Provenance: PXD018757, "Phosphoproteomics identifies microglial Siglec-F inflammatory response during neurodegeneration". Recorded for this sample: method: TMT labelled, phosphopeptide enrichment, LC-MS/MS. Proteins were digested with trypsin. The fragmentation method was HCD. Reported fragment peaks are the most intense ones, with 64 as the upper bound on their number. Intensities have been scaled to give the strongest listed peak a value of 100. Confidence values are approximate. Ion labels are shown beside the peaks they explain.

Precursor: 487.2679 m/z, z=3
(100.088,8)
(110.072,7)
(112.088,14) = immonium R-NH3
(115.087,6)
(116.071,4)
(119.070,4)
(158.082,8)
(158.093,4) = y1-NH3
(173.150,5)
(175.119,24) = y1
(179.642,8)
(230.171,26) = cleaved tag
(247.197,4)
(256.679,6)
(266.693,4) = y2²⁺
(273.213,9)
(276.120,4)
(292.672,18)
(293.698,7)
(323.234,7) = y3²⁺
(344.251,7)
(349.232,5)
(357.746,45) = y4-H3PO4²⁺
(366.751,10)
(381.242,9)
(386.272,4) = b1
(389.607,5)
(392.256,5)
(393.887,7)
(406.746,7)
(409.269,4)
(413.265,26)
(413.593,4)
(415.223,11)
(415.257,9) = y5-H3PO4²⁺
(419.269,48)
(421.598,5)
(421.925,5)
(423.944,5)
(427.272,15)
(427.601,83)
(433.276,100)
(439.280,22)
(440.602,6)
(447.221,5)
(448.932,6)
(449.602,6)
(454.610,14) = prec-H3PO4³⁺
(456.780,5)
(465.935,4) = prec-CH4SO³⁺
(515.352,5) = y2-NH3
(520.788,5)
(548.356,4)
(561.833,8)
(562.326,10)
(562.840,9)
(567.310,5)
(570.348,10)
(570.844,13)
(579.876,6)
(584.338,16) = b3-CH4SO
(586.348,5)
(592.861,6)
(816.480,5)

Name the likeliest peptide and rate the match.
[TMT6plex]-RM[Oxidation]DS[Phospho]LK[TMT6plex]R
Conf.: very strong
Close rivals: none

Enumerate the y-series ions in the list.
y1, y2 and y3.

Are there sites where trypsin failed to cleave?
2: after R1 and K6.